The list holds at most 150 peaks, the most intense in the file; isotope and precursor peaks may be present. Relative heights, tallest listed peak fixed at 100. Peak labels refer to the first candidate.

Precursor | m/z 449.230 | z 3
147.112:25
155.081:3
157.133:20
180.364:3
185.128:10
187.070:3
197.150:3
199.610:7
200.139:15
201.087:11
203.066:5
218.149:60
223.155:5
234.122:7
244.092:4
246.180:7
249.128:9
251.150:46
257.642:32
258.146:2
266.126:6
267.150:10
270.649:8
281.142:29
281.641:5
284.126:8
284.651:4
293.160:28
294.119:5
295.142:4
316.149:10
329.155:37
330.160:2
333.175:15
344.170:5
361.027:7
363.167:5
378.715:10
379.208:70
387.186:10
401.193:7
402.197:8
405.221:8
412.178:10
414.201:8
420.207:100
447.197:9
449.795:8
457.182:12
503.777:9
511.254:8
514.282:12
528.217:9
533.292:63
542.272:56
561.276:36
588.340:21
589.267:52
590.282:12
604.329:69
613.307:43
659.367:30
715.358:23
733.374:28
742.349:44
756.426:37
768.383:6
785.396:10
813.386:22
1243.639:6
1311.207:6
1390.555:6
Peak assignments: 147.112 -> y1 | 157.133 -> internal AL-CO | 185.128 -> internal AL | 187.070 -> internal DA | 200.139 -> y2-H2O | 201.087 -> internal AE | 203.066 -> internal SD | 218.149 -> y2 | 223.155 -> a2 | 251.150 -> b2 | 258.146 -> y5-H2O++ | 266.126 -> internal HQ | 267.150 -> y5++ | 316.149 -> y3-NH3 | 333.175 -> y3 | 363.167 -> b6-NH3++ | 379.208 -> b3 | 387.186 -> internal ALSD | 402.197 -> y4-H2O | 420.207 -> y4 | 533.292 -> y5 | 542.272 -> b4 | 604.329 -> y6 | 613.307 -> b5 | 715.358 -> y7-H2O | 733.374 -> y7 | 742.349 -> b6 | 785.396 -> a7 | 813.386 -> b7
Leading candidate: LHQYAEALSDAK (0.99)
Modifications: none
Formula: C59H92N16O20
Intensity explained: 60%
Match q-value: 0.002
Measured neutral mass: 1344.668 Da
Cleavage: one end was not made by the enzyme
Stretches of unproven order: L1-H2

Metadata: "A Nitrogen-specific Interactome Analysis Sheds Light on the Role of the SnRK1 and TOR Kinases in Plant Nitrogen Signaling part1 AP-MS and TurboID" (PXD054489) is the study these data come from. organism=Arabidopsis thaliana. Sample details: strain: PSB-D cell culture; material: cell suspension culture cells. Digestion of the proteins employed trypsin. Spectra were acquired on Q Exactive.